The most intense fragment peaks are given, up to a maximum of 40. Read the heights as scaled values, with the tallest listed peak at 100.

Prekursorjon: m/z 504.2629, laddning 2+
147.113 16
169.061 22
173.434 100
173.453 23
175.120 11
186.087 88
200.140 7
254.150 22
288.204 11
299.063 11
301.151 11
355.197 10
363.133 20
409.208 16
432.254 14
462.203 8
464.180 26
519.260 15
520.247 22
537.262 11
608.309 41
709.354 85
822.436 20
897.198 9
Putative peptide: ANITAQM[+31.9898]VK
Confidence in the match: very likely, 85%
Elemental formula: C41H74N12O15S
Monoisotopic mass: 1006.5117 Da
Precursor error: -0.5 ppm
Intensity explained: 63%
Bonds covered: 5 of 8
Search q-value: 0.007
Protein match: Elongation factor Ts (tsf, Q185S9)
Species: Clostridioides difficile
Precursor neutral mass: 1006.511 Da
Annotated peaks:
| m/z | ion |
|---|---|
| 186.087 | b_2 |
| 709.354 | y_6 |
| 608.309 | y_5 |
| 464.180 | int. TAQM[+31.9898] |
| 169.061 | b_2-NH3 |
| 520.247 | y_4-NH3 |
| 363.133 | int. AQM[+31.9898] |
| 822.436 | y_7 |
| 409.208 | y_3 |
| 147.113 | y_1 |
| 519.260 | y_4-H2O |
| 301.151 | int. TAQ |
| 462.203 | int. AQM[+31.9898]V |

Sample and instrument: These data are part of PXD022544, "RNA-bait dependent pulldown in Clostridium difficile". Organism(s): Clostridioides difficile 630. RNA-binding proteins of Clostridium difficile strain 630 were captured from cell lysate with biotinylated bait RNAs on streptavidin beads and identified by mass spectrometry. Experimental condition: strain: 630; material: cell lysate; extract: RNA-bait pull-down eluate (streptavidin beads). Proteolysis: trypsin. Run on Orbitrap Fusion, fragmented with HCD.